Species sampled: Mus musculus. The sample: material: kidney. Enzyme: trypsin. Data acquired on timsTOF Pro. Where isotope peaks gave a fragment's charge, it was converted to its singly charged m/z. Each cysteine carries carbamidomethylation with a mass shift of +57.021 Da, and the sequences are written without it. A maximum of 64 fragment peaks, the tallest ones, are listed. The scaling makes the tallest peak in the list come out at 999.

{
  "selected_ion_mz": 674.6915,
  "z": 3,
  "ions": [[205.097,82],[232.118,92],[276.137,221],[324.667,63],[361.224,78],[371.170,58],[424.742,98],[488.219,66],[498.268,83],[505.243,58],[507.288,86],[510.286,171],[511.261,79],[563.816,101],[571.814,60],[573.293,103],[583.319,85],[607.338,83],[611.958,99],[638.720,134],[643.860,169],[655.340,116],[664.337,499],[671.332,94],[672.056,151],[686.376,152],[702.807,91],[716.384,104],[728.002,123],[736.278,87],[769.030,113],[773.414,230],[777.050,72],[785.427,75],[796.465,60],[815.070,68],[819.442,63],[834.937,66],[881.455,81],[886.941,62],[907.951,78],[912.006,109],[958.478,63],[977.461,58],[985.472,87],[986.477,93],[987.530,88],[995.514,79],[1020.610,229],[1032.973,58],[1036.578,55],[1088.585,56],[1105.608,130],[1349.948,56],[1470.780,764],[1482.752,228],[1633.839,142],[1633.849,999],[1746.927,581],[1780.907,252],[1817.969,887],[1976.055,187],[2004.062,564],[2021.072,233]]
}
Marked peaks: 573.293 [y4]; 686.376 [y5]; 773.414 [y6]; 987.530 [y7]; 1470.780 [y12]; 1633.849 [y13]; 1746.927 [y14]; 1817.969 [y15]; 205.097 [b2]; 276.137 [b3]; 716.384 [b13-H2O++]; 371.170 [NAAN internal]
Sequence: GFALYNAANLK[hydroxyisobutyryl]SINFHR
Probability correct: 0.90
Lower-ranked matches: none in contention
Formula: C93H140N26O25 | Share of listed intensity explained: 41% | Backbone bonds with an ion: 8 of 16 | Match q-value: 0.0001